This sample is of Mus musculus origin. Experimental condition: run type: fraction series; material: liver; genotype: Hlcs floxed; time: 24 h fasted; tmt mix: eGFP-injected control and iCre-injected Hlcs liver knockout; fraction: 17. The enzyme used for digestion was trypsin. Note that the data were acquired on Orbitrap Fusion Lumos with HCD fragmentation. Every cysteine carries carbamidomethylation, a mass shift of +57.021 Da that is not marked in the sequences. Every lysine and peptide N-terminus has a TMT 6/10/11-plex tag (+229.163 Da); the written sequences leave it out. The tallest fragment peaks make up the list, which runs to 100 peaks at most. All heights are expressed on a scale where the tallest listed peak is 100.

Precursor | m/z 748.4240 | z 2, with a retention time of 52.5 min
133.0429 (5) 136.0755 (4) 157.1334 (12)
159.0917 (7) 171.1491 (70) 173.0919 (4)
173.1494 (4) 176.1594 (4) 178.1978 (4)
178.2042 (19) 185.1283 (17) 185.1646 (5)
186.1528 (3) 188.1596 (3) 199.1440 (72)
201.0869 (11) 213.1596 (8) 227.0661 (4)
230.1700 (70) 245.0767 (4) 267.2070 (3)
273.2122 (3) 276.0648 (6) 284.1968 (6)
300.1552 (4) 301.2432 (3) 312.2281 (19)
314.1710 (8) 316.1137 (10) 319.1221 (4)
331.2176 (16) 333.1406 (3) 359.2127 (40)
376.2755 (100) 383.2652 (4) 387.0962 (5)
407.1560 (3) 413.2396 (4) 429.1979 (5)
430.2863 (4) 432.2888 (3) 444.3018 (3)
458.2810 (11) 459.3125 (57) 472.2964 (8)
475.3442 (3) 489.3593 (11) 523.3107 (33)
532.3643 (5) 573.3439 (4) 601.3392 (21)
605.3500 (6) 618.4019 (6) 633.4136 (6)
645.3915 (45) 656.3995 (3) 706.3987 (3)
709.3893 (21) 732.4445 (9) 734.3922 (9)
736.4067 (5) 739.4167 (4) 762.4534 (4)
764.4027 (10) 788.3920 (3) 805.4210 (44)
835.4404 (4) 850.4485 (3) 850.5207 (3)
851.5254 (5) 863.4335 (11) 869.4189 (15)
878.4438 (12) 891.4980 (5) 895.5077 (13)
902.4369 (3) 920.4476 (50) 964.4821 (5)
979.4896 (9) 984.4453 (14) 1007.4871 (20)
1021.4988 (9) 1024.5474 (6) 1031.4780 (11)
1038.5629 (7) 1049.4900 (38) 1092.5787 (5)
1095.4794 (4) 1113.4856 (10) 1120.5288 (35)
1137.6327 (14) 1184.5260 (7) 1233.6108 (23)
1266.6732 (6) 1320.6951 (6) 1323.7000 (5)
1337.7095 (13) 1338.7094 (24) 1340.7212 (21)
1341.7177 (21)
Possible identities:
1. EVFEETGVK (98%)
Modified residues: only the fixed ones
Elemental formula: C62[13C]8H112N12[15N]2O21
Error: -0.1 ppm
Share of listed intensity explained: 25%
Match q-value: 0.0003
From protein: Nucleoside diphosphate-linked moiety X motif 6 (Nudt6, Q8CH40)
Precursor neutral mass: 1494.833 Da
Peak annotations:
whole tag 230.1700
a1+ 331.2176
b1+ 359.2127
y1+ 376.2755
a2+ 430.2863
b2+ 458.2810
y2+ 475.3442
y3+ 532.3643
b3+ 605.3500
y4+ 633.4136
a4+ 706.3987
b4+ 734.3922
precursor-H2O++ 739.4167
y5+ 762.4534
a5+ 835.4404
b5+ 863.4335
y6+ 891.4980
b6+ 964.4821
b7+ 1021.4988
y7+ 1038.5629
y8+ 1137.6327
Looks chimeric with: ELEYNEIK (2+, m/z 748.42): b2+ 472.2964, y2+ 489.3593, b3+ 601.3392, y3+ 618.4019, y4+ 732.4445, b4+ 764.4027, b5+ 878.4438, y5+ 895.5077, b6+ 1007.4871, y6+ 1024.5474